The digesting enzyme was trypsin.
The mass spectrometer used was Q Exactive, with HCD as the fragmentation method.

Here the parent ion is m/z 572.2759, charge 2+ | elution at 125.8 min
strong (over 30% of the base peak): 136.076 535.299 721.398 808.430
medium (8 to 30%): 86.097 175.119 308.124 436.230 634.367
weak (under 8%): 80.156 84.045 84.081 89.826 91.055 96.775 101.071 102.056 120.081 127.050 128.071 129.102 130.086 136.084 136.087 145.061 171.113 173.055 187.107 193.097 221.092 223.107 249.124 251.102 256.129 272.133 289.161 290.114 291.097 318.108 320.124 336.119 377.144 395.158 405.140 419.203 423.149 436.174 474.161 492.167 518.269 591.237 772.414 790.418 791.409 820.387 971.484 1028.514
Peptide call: N(+0.98)GYSSVVFNR, probability 99%
Modified residues: deamidation on N1 | Molecular formula: C50H74N14O17 | Theoretical neutral mass: 1142.5356 Da | Mass error: +1.4 ppm | Explained intensity: 83% | Bonds covered: 9 of 9 | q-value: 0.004 | Neutral mass: 1142.537 Da | Order taken from the database: none
Ions assigned: 175.12 y1 | 289.16 y2 | 436.23 y3 | 535.30 y4 | 634.37 y5 | 721.40 y6 | 808.43 y7 | 971.48 y8 | 1028.51 y9 | 173.06 b2 | 336.12 b3 | 423.15 b4 | 272.13 y2-NH3 | 419.20 y3-NH3 | 518.27 y4-NH3 | 790.42 y7-H2O | 791.41 y7-NH3 | 318.11 b3-H2O | 405.14 b4-H2O | 492.17 b5-H2O | 591.24 b6-H2O | 145.06 a2 | 308.12 a3 | 395.16 a4 | 187.11 SV internal | 193.10 GY-CO internal | 221.09 GY internal | 223.11 YS-CO internal | 251.10 YS internal | 120.08 immonium F | 136.08 immonium Y